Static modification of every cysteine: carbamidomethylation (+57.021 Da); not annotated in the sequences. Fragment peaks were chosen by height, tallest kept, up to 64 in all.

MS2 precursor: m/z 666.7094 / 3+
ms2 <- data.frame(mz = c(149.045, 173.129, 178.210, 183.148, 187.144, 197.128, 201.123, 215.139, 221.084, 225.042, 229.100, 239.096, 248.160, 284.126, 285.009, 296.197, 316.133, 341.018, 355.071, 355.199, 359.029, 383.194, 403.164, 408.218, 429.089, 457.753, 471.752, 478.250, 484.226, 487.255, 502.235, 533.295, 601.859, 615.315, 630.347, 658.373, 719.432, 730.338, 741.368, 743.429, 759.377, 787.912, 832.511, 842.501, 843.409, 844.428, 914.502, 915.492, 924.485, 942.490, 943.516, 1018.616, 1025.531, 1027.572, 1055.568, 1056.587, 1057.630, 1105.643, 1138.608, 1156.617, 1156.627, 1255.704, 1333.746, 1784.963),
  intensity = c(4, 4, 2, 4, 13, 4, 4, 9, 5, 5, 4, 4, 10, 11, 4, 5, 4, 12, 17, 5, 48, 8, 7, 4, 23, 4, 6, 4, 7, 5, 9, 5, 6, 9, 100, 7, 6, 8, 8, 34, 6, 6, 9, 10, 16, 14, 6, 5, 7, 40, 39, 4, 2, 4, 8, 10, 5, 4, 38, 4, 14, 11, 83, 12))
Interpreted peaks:
248.160 → y2 +TK
533.295 → y5 +GEV
630.347 → y6 +P
743.429 → y7 +L
842.501 → y8 +V
215.139 → b2 +TL
615.315 → b5 +DER
730.338 → b6 +D
843.409 → b7 +I
942.490 → b8 +V
471.752 → b8++
1055.568 → b9 +I
1156.617 → b10 +T
1255.704 → b11 +V
197.128 → b2-H2O
924.485 → b8-H2O
1138.608 → b10-H2O
187.144 → a2
914.502 → a8
173.129 → internal TV-CO
201.123 → internal TV
284.126 → internal PGE
383.194 → internal PGEV
Sequences that fit:
* TLDERDIVITVLPGEVTK, 0.99
Formula: C88H152N22O30 | Theoretical neutral mass: 1997.1045 Da | Precursor error: +0.9 ppm | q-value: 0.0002 | Protein's organism: Trichoplusia ni | Observed mass: 1997.106 Da | Order not shown by the fragments: T1-L2, D3-R5, G14-V16, T17-K18

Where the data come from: The study's record names Spodoptera frugiperda and Trichoplusia ni. Conditions of this sample: strain: High Five; material: cells; extract: tryptic peptides, high pH reversed-phase prefractionated; method: MaxQuant Andromeda peak list, HCD FTMS. Digest: trypsin. These are deconvoluted peaks, so an ion of higher charge, the precursor included, can appear at its 1+ m/z.